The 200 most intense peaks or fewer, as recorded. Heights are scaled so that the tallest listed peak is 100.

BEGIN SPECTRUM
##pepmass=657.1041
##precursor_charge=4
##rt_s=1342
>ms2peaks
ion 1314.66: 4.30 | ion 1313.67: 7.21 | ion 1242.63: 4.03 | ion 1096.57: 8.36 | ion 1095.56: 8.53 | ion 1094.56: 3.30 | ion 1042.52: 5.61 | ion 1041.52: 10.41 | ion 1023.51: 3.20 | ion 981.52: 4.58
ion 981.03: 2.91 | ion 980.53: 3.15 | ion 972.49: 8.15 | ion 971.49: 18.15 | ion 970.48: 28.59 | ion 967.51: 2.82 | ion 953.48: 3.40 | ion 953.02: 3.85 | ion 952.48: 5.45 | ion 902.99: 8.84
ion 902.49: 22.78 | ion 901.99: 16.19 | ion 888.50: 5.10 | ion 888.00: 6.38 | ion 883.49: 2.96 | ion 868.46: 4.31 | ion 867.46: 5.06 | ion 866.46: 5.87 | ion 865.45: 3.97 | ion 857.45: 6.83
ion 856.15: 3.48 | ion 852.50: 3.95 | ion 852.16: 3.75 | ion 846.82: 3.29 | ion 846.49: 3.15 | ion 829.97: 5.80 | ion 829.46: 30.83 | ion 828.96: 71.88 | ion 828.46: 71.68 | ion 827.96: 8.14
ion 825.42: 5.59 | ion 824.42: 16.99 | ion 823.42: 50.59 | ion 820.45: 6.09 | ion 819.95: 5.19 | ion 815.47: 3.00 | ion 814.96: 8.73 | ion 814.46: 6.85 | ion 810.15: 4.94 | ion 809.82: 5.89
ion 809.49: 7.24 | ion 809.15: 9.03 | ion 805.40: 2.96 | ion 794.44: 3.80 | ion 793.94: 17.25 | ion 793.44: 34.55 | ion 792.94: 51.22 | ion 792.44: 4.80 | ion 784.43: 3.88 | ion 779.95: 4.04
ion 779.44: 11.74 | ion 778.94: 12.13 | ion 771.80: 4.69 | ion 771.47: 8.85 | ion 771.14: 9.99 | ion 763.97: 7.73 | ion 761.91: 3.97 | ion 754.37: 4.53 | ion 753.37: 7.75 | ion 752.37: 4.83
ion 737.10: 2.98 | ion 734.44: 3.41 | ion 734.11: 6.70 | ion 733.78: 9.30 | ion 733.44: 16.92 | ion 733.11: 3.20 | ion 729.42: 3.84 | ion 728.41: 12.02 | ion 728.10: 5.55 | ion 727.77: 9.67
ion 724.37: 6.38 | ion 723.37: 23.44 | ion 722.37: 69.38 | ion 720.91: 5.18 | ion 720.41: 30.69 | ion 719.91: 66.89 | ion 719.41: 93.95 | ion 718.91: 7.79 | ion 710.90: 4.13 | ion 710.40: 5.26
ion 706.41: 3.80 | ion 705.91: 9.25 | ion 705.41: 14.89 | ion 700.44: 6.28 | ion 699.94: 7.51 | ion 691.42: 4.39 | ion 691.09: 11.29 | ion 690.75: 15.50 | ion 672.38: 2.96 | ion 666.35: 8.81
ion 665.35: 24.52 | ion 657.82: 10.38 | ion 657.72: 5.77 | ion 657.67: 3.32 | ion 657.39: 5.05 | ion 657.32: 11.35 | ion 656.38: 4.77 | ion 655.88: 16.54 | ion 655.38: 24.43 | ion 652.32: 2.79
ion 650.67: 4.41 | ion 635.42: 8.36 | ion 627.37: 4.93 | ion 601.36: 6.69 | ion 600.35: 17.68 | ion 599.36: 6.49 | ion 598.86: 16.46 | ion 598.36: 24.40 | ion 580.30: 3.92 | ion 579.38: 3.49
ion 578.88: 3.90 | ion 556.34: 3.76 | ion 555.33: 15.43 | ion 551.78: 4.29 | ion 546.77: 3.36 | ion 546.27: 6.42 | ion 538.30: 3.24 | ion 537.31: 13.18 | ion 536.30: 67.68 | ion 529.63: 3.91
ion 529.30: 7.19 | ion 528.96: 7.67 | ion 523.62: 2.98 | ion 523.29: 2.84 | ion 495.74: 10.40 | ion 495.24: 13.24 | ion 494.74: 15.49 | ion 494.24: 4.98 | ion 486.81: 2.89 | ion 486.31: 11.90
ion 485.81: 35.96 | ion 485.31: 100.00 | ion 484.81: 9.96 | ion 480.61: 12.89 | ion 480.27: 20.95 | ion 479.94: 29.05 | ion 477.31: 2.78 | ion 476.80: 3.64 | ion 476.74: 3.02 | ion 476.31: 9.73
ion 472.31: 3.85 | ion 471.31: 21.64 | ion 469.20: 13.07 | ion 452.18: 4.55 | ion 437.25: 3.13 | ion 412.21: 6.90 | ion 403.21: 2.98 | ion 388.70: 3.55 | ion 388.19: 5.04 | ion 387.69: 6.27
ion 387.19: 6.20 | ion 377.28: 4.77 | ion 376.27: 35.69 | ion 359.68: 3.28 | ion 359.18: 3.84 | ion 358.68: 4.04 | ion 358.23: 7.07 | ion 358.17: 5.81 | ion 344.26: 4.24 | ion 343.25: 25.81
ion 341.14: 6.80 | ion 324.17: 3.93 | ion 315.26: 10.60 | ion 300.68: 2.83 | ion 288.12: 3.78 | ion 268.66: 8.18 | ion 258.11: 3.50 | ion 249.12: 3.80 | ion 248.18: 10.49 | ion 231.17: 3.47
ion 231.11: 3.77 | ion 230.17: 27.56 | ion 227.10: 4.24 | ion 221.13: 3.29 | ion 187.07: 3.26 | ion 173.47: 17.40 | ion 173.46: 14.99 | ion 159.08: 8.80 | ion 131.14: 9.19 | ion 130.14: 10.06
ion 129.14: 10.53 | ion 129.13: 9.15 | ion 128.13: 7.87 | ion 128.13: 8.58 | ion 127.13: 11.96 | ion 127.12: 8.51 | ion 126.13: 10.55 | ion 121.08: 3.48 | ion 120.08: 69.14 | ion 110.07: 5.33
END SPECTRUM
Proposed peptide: (tmt)-IPDGK(tmt)PENQFAFTGEC(cam)K(tmt), 0.99
PTMs: a TMT 6/10/11-plex tag on the N-terminus, a TMT 6/10/11-plex tag on K5, carbamidomethylation on C16 and a TMT 6/10/11-plex tag on K17
Elemental formula: C109[13C]12H188N25[15N]3O34S
Bonds covered: 13 of 16
Species: Chaetomium thermophilum
Precursor neutral mass: 2624.387 Da
Order not fixed by the main ion series: P2-D3, G4-K5, P6-E7
Annotation:
ion	m/z
imm. F	120.08
imm. F M+1	121.08
reporter	126.13
reporter	127.12
reporter	127.13
reporter	128.13
reporter	128.13
reporter	129.13
reporter	129.14
reporter	130.14
reporter	131.14
int TG	159.08
int GE	187.07
int FT-CO	221.13
int PE	227.10
intact tag	230.17
int FT-H2O	231.11
intact tag M+1	231.17
int FT	249.12
y2++	268.66
int TGE	288.12
a1	315.26
y3-H2O++	324.17
int PEN	341.14
b1	343.25
b1 M+1	344.26
y1	376.27
y1 M+1	377.28
y5-H2O++	403.21
y5++	412.21
int PENQ	469.20
b5-H2O++	476.31
y6-H2O++	476.74
b5-H2O++ M+1	476.80
b5-H2O++ M+2	477.31
b5++	485.31
b5++ M+1	485.81
b5++ M+2	486.31
b5++ M+3	486.81
int QFAF	494.24
y2	536.30
y2 M+1	537.31
b3	555.33
b3 M+1	556.34
b7++	598.36
b7++ M+1	598.86
b7++ M+2	599.36
int PDGK(tmt)	627.37
b8++	655.38
b8++ M+1	655.88
b8++ M+2	656.38
y3	665.35
y3 M+1	666.35
b9-H2O++	710.40
b9-H2O++ M+1	710.90
b9++	719.41
b9++ M+1	719.91
b9++ M+2	720.41
b9++ M+3	720.91
y4	722.37
y4 M+1	723.37
b10-NH3++	784.43
b10++	792.94
b10++ M+1	793.44
b10++ M+2	793.94
b10++ M+3	794.44
y5-H2O	805.40
b11-NH3++	819.95
b11-NH3++ M+1	820.45
y5	823.42
y5 M+1	824.42
y5 M+2	825.42
b11++	828.46
b11++ M+1	828.96
b11++ M+2	829.46
b11++ M+3	829.97
b12++	901.99
b12++ M+1	902.49
b12++ M+2	902.99
y6-H2O	952.48
y6-H2O M+1	953.48
y6	970.48
y6 M+1	971.49
y6 M+2	972.49
y7-H2O	1023.51
y7	1041.52
y7 M+1	1042.52

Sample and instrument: The sample was obtained from Thermochaetoides thermophila. Sample conditions: strain: CGMCC 3.17990; material: mycelium; medium: CCM medium; time: 3 days growth; temperature: 30, 50 and 55 °C mixed in one TMT set; fraction: 4. The protease here was trypsin. These are HCD spectra acquired on Q Exactive Plus.